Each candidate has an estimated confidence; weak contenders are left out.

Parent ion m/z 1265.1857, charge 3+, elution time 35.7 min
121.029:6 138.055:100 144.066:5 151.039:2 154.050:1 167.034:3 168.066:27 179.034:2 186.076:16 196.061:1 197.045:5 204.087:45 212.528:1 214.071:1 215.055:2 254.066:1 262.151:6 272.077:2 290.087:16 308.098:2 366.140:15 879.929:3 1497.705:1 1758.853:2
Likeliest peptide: unidentified
Precursor neutral mass: 3792.535 Da

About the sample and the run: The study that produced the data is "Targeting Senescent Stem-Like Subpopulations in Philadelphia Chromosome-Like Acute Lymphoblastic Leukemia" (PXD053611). The sample is from Mus musculus. Conditions of this sample: run type: fraction series; material: leukemia cells from xenograft; health: CRLF2-rearranged Ph-like B-cell acute lymphoblastic leukemia; treatment: ruxolitinib in vivo; extract: TiO2 phosphopeptide enrichment; mixed channels: ruxolitinib 0, 3, 7, 28, 56 days in two xenograft models; fraction: 19. The protease here was trypsin. The spectra come from Q Exactive HF, and fragmentation was by HCD.